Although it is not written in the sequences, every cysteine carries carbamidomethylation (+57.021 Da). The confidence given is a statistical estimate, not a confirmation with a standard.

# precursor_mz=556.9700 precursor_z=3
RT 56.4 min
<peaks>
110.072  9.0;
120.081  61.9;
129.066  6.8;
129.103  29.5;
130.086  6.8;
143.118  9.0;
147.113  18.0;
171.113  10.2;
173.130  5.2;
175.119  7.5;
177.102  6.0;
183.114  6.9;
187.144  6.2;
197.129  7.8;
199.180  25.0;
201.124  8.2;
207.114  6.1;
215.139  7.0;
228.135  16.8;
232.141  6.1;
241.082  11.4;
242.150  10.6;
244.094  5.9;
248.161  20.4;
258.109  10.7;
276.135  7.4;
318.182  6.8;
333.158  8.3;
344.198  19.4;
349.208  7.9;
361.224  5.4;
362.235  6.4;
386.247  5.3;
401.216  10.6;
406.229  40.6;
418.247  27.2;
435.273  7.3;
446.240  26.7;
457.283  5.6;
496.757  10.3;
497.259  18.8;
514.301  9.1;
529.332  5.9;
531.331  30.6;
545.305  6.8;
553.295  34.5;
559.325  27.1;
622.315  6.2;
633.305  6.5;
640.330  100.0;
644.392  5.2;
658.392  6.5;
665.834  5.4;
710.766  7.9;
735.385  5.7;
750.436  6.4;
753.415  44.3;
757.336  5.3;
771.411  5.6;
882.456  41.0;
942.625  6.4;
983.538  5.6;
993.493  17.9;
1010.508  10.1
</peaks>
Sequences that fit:
1) LGFAGLVQEISFGTTK as its M+1 isotope - 80%
2) LGFAGLVQ(deam)EISFGTTK - 10%
The 1 Da shift has two readings: isotope or deamidation.
Protein: T-complex protein 1 subunit epsilon (CCT5, P48643)
Protein positions: 353-368
Precursor neutral mass: 1667.888 Da (M+1 peak)
Interpreted peaks (best match): 120.081 F immonium | 129.066 internal AG | 129.103 y1-H2O+ | 130.086 y1-NH3+ | 143.118 a2+ | 147.113 y1+ | 171.113 b2+ | 173.130 internal IS-CO | 183.114 internal IS-H2O | 201.124 internal IS | 228.135 internal VQ | 242.150 internal AGL | 248.161 y2+ | 258.109 internal QE | 276.135 internal GFA | 318.182 b3+ | 333.158 internal GFAG | 349.208 y3+ | 406.229 y4+ | 418.247 a5+ | 446.240 b5+ | 496.757 y9-H2O++ | 497.259 y9-H2O++ iso1 | 531.331 a6+ | 553.295 y5+ | 559.325 b6+ | 622.315 y6-H2O+ | 640.330 y6+ | 658.392 b7+ | 753.415 y7+ | 882.456 y8+ | 993.493 y9-NH3+ | 1010.508 y9+

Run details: The sample material stems from Homo sapiens. Digestion protease: trypsin. Fragmentation mode: HCD.